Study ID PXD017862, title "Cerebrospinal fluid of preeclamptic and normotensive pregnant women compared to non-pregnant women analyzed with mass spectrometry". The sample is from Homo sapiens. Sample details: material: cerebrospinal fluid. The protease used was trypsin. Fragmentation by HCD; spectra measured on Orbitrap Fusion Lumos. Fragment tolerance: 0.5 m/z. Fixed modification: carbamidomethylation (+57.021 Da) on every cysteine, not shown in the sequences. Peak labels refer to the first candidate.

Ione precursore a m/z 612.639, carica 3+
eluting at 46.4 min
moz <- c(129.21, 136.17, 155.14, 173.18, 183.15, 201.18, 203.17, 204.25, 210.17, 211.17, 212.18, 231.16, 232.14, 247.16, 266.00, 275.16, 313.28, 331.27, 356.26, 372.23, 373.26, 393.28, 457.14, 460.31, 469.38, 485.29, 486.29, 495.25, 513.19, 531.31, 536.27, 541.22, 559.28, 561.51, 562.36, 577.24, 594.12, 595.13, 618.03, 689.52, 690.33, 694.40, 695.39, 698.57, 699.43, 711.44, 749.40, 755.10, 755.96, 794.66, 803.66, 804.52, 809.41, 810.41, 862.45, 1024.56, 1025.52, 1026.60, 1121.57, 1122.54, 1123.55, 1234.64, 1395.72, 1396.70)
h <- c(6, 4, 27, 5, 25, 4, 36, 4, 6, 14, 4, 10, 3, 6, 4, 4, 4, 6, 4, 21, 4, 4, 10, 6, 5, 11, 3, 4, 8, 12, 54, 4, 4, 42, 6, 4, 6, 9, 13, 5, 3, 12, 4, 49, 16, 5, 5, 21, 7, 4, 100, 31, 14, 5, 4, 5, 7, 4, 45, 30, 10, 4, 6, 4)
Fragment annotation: nothing assigned
Proposed peptide: no confident match